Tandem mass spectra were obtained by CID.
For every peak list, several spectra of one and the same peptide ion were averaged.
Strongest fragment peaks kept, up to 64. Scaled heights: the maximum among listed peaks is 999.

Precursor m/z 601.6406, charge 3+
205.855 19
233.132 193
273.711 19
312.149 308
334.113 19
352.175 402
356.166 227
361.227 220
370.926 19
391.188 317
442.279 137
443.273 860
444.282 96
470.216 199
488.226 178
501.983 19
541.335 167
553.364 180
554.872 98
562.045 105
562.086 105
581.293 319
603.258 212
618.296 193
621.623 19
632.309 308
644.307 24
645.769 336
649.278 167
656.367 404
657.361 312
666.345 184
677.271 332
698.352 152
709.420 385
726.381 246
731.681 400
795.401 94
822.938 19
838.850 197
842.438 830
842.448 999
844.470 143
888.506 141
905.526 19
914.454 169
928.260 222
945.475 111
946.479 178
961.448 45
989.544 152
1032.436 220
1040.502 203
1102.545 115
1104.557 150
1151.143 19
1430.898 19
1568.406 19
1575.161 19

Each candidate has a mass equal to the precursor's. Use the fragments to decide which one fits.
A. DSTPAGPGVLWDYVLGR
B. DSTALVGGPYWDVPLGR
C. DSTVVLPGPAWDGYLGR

The answer is B.

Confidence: confident
Fragment annotation: y7 at 842.448, y6 at 656.367, y6 M+1 at 657.361, int(DVP) at 312.149, b5-H2O at 470.216, b5 at 488.226, y5 at 541.335, y4 at 442.279, y9 at 1102.545, b10 at 961.448, b7 at 644.307